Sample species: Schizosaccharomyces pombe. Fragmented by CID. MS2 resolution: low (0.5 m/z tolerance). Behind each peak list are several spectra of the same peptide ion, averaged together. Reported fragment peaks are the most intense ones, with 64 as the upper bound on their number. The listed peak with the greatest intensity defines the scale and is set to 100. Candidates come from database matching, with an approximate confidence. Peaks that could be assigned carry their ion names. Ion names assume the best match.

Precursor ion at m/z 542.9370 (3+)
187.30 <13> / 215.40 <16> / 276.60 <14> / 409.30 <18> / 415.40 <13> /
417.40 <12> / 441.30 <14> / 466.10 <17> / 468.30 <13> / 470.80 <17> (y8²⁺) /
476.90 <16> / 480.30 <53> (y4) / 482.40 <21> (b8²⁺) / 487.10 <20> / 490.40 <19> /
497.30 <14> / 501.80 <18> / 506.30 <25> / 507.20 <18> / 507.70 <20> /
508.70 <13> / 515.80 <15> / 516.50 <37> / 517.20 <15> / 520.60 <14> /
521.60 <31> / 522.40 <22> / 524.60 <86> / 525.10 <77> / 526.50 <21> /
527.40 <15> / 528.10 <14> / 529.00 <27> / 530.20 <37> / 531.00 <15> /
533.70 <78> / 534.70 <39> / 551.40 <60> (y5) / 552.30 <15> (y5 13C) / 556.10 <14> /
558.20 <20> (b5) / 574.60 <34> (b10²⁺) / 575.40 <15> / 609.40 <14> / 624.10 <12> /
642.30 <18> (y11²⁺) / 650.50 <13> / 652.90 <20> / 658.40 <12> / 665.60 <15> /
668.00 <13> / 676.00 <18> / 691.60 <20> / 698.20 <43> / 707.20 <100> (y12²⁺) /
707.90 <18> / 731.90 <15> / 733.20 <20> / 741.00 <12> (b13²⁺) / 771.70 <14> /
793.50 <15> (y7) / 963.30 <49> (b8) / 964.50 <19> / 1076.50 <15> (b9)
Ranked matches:
- TIETLEM(+15.99)EIASVM(+15.99)K - confident, 99%
Molecular formula: C68H119N15O26S2; From protein: Probable glutamine--fructose-6-phosphate aminotransferase [isomerizing] (SPBC12C2.11, Q09740); Position in protein: 321-334